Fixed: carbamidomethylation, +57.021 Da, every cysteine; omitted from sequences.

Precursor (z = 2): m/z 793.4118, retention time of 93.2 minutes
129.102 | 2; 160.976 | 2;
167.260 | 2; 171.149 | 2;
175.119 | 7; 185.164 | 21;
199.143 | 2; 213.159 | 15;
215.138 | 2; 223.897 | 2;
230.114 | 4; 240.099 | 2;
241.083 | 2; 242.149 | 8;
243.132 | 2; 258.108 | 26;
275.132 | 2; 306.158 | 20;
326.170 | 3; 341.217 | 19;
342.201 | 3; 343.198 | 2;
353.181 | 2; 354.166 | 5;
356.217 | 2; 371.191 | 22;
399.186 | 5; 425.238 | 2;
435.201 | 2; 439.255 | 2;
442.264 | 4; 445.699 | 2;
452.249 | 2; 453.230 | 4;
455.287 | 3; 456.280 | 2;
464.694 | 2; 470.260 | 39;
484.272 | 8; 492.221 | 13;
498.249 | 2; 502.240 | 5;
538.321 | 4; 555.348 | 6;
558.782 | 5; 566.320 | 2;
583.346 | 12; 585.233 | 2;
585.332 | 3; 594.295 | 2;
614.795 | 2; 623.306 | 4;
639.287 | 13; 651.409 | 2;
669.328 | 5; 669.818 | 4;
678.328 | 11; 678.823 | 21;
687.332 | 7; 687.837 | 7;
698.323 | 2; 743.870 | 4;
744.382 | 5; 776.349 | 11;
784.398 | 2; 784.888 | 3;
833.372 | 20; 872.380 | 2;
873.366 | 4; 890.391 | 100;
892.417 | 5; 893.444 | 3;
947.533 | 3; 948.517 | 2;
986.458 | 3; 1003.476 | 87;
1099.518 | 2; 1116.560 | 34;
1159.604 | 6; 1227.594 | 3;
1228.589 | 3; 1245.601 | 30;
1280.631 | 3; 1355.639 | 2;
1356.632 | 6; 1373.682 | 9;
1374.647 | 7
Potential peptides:
1. VLQEILGGHFGEMR (99%)
Molecular formula: C70H112N20O20S
Explained intensity: 85%
Bond coverage: 13 of 13
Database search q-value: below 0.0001
Taxon: Bacillus atrophaeus
Measured neutral mass: 1584.809 Da
Ion assignments: y1 = 175.119, a2 = 185.164, b2 = 213.159, EI-CO internal = 215.138, QE-CO internal = 230.114, QE-H2O internal = 240.099, LQ internal = 242.149, EI internal = 243.132, QE internal = 258.108, y2 = 306.158, b3 = 341.217, LQE-H2O internal = 353.181, EIL internal = 356.217, LQE internal = 371.191, y3 = 435.201, a4 = 442.264, y8²⁺ = 445.699, b4-H2O = 452.249, b4-NH3 = 453.230, b4 = 470.260, LQEI internal = 484.272, y4 = 492.221, y9²⁺ = 502.240, a5 = 555.348, y10²⁺ = 558.782, b5-NH3 = 566.320, b5 = 583.346, y11-NH3²⁺ = 614.795, y11²⁺ = 623.306, y5 = 639.287, y12-H2O²⁺ = 678.328, y12-NH3²⁺ = 678.823, y12²⁺ = 687.332, y12²⁺ iso1 = 687.837, y13²⁺ = 743.870, y6 = 776.349, p-H2O²⁺ = 784.398, y7 = 833.372, y8-H2O = 872.380, y8-NH3 = 873.366, y8 = 890.391, b9 = 947.533, y9-NH3 = 986.458, y9 = 1003.476, y10 = 1116.560, y11-H2O = 1227.594, y11-H2O iso1 = 1228.589, y11 = 1245.601, y12-H2O = 1355.639, y12-NH3 = 1356.632

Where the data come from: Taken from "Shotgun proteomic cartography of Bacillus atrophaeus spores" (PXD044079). The material is from Bacillus atrophaeus ATCC 9372. Conditions of this sample: strain: ATCC 9372; material: spores; extract: SDS-PAGE single band, trypsin digest. Proteins were subjected to digestion with trypsin. Instrument of acquisition: Q Exactive HF.